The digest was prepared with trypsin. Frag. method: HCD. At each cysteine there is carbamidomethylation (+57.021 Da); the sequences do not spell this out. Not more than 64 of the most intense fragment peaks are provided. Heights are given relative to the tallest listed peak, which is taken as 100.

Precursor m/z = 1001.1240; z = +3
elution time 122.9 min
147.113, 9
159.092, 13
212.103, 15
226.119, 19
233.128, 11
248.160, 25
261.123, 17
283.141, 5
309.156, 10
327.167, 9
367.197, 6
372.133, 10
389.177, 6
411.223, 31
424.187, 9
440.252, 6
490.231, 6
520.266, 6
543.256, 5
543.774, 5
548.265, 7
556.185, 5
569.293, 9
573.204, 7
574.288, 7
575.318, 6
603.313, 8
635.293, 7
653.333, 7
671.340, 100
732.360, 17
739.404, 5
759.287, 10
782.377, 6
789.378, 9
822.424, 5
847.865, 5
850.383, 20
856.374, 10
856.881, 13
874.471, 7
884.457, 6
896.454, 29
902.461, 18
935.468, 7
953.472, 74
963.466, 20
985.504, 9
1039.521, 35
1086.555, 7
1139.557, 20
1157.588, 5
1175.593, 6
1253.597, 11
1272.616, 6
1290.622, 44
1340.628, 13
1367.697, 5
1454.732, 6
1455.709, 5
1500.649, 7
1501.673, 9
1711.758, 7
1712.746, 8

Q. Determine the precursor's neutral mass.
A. M = (m/z − 1.00728) × 3 = 3000.350 Da.

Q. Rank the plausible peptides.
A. YPQTLEGLTTADPNCSNWGPQPYYTK
Estimated confidence: 99%

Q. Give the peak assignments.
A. 147.11 [y1]; 248.16 [y2]; 411.22 [y3]; 574.29 [y4]; 671.34 [y5]; 896.45 [y7]; 953.47 [y8]; 1139.56 [y9]; 1253.60 [y10]; 1340.63 [y11]; 1500.65 [y12]; 1711.76 [y14]; 856.37 [y14^2]; 261.12 [b2]; 490.23 [b4]; 603.31 [b5]; 732.36 [b6]; 789.38 [b7]; 902.46 [b8]; 1175.59 [b11]; 1290.62 [b12]; 653.33 [y5-18]; 327.17 [y5-18^2]; 782.38 [y6-17]; 935.47 [y8-18]; 847.87 [y14-17^2]; 884.46 [b8-18]; 985.50 [b9-18]; 1086.56 [b10-18]; 1157.59 [b11-18]; 1272.62 [b12-18]; 233.13 [a2]; 575.32 [a5]; 874.47 [a8]; 212.10 [int. PN]; 226.12 [int. PQ]; 283.14 [int. GPQ]; 372.13 [int. PNC]; 424.19 [int. PYY]; 440.25 [int. PQTL]; 569.29 [int. PQTLE]; 573.20 [int. PNCSN]; 759.29 [int. PNCSNW]; 159.09 [W immonium]; 856.88 [y14^2 13C]